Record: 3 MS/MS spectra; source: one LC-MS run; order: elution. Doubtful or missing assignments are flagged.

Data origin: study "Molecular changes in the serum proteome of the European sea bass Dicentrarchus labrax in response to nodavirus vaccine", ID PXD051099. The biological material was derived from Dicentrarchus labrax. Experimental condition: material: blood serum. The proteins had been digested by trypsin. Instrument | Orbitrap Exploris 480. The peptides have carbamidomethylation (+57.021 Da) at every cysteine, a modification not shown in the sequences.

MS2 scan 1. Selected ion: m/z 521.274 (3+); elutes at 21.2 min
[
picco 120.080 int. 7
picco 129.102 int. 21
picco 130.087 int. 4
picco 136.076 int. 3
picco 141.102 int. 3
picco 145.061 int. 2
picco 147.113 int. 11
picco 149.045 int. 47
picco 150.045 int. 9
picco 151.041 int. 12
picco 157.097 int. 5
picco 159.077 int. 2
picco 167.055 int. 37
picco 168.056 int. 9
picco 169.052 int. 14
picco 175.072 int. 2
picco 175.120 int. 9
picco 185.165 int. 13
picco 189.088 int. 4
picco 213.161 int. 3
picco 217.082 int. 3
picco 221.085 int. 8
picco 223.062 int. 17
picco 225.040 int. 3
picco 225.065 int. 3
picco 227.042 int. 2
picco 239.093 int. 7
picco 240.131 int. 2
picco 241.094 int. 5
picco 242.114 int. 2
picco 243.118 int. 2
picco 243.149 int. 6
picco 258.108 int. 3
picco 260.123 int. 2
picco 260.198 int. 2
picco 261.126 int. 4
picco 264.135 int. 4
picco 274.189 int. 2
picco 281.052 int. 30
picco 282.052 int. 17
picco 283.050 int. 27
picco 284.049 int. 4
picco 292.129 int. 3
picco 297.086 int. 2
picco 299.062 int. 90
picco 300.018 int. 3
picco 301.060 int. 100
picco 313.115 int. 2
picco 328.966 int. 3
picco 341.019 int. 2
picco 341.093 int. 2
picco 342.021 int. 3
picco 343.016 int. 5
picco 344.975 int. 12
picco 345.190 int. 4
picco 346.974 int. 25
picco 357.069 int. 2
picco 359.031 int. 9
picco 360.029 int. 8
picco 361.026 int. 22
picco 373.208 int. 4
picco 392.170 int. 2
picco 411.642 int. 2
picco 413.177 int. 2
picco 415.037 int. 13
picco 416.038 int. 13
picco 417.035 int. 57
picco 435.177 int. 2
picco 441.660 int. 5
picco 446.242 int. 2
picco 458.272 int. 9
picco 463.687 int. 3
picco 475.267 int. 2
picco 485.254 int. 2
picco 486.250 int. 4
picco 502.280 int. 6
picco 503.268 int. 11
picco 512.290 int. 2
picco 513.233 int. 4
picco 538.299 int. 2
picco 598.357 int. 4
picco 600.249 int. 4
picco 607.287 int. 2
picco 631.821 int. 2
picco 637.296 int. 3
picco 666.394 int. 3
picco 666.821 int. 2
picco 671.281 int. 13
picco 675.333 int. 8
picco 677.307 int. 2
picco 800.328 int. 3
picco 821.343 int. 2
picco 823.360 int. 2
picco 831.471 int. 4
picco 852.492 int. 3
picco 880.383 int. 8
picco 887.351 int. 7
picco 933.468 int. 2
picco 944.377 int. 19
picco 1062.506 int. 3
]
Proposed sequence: VISSIEQKTEGNEK [0.60]; alternatively none of these [0.40]
Fragment assignments: 129.102 (y1-H2O), 130.087 (y1-NH3), 147.113 (y1), 185.165 (a2), 213.161 (b2), 631.821 (y11 2+), 666.821 (y12-NH3 2+), 675.333 (y12 2+), 677.307 (y6), 933.468 (y8), 1062.506 (y9)
Another precursor seems to contribute: VGSEADM[+15.9949]YR, charge 2, m/z 522.23; its peaks: 157.097 (b2), 175.120 (y1), 600.249 (y4), 671.281 (y5), 800.328 (y6), 944.377 (y8)

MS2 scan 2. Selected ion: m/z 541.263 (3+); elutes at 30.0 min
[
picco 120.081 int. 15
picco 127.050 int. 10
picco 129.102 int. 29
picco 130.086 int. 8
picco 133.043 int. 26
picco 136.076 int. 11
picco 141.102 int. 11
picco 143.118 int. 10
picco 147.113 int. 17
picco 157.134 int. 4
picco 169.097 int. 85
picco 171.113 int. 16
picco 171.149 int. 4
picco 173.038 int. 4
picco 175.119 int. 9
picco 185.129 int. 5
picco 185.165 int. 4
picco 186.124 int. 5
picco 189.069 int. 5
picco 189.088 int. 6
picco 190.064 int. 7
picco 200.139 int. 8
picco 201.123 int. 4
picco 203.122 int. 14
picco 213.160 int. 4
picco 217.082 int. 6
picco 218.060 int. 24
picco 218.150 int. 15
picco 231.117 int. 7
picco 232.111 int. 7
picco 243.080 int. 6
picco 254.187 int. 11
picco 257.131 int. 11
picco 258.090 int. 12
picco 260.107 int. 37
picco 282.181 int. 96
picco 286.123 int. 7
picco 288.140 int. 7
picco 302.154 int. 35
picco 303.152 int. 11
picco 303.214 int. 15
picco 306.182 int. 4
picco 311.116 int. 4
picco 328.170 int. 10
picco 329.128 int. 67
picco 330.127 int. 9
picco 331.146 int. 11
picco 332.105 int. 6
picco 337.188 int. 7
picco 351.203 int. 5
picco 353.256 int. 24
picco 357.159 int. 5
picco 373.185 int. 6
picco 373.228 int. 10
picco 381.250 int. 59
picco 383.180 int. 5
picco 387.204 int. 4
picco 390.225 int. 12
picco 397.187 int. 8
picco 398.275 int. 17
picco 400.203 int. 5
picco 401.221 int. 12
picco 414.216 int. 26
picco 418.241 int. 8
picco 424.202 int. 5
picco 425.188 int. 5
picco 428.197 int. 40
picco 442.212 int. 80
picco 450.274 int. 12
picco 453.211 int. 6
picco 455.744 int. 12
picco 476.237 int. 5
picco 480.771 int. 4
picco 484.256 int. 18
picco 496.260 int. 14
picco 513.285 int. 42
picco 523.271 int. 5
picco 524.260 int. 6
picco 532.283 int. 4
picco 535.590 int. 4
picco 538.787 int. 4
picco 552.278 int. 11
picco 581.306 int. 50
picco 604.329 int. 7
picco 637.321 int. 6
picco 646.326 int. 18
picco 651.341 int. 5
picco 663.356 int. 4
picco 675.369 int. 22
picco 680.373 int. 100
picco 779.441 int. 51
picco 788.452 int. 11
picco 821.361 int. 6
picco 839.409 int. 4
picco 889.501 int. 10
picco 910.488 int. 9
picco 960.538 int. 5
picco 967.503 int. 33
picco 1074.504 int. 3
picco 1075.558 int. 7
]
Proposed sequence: CGISEDATIAKEEAK [0.90]
Fragment assignments: 129.102 (y1-H2O), 130.086 (y1-NH3), 133.043 (a1), 147.113 (y1), 190.064 (a2), 200.139 (y2-H2O), 201.123 (y2-NH3), 218.060 (b2), 218.150 (y2), 303.152 (a3), 331.146 (b3), 476.237 (y4), 480.771 (y9 2+), 535.590 (precursor-NH3 3+), 604.329 (y5), 637.321 (y12-H2O 2+), 646.326 (y12 2+), 675.369 (y6), 788.452 (y7), 889.501 (y8), 960.538 (y9), 1075.558 (y10)

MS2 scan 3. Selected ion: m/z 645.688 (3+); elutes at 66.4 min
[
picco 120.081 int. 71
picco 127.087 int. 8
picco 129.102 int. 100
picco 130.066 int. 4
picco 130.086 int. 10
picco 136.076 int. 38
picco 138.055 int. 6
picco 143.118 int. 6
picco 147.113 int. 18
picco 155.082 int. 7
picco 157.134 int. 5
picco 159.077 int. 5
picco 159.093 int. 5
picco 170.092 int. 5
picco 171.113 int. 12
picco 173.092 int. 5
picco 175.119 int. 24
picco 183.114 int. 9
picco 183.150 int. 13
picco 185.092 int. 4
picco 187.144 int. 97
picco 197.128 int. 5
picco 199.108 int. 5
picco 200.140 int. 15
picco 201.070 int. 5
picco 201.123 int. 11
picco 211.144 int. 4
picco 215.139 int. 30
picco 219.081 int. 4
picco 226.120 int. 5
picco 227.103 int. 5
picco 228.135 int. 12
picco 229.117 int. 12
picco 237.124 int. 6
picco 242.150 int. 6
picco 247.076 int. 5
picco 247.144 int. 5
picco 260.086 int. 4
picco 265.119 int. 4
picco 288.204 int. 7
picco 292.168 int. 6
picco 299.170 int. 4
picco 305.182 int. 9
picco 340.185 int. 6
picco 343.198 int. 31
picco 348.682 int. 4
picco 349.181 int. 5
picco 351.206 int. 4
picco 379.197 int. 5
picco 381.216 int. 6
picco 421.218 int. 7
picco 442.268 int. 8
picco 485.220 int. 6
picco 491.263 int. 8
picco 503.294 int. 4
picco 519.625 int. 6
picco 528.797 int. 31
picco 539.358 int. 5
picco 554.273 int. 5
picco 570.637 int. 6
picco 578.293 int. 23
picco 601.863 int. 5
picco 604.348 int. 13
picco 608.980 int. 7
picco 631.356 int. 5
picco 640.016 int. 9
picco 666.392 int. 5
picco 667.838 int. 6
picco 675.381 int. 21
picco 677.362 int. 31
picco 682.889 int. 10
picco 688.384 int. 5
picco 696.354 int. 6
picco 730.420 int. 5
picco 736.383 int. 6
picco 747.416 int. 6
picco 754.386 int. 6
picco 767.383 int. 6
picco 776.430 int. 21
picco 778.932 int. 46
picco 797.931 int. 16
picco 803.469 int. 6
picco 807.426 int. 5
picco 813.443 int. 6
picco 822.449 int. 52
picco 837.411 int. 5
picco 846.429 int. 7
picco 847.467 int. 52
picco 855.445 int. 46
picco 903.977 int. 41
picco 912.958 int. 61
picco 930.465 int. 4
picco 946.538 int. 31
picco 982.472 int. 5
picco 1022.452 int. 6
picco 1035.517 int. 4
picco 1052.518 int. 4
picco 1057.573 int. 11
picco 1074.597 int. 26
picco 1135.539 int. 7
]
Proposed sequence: KYSPQEIAMATVTALRR [0.90]
Fragment assignments: 136.076 (immonium Y), 175.119 (y1), 292.168 (b2), 351.206 (a3), 379.197 (b3), 519.625 (y14 3+), 601.863 (y11 2+), 640.016 (precursor-NH3 3+), 730.420 (y13 2+), 778.932 (y14 2+), 813.443 (y15-H2O 2+), 822.449 (y15 2+), 846.429 (b7), 903.977 (y16 2+)
Another precursor seems to contribute: TIQVAVVSWGTK, charge 2, m/z 644.87; its peaks: 147.113 (y1), 215.139 (b2), 305.182 (y3), 343.198 (b3), 442.268 (b4), 491.263 (y4), 578.293 (y5), 677.362 (y6), 776.430 (y7), 847.467 (y8), 946.538 (y9), 1074.597 (y10)